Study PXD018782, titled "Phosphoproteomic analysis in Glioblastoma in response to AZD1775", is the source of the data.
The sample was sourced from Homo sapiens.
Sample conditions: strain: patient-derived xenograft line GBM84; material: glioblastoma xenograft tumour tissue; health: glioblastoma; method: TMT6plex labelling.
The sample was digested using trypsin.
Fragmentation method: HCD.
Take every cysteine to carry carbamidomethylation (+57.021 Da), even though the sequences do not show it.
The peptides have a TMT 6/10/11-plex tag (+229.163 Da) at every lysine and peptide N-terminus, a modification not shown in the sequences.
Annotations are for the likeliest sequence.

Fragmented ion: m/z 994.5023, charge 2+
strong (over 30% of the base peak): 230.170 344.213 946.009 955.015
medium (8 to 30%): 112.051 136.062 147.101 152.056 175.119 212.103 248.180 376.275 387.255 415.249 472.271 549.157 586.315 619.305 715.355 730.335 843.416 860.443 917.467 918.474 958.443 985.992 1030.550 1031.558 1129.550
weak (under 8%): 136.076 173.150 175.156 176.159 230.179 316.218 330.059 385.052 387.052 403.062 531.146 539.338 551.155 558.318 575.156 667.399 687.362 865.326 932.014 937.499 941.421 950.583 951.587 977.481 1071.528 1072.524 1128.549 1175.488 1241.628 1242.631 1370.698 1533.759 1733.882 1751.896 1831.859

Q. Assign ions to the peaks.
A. y1 +K 376.275, y2 +Y(+79.97) 619.305, y4 +IQ 860.443, y5 +G 917.467, y6 +L 1030.550, b1 +N 344.213, b2 +A 415.249, b3 +G 472.271, b4 +N 586.315, b5 +E 715.355, b6 +Q 843.416, b7 +D 958.443, b8 +L 1071.528, b9 +G 1128.549, b10 +I 1241.628, y3-17 730.335, b7-17 941.421, a1 316.218, a2 387.255, a4 558.318, a5 687.362, precursor-17^2 985.992, imm. Y 136.076, whole tag 230.170, y5 iso1 918.474, y6 iso1 1031.558, b8 iso1 1072.524, b10 iso1 1242.631

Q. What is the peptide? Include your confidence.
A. NAGNEQDLGIQY(+79.97)K, probability 99%

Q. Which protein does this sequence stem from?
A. Catenin alpha-1 (CTNNA1, P35221), residues 166 to 178.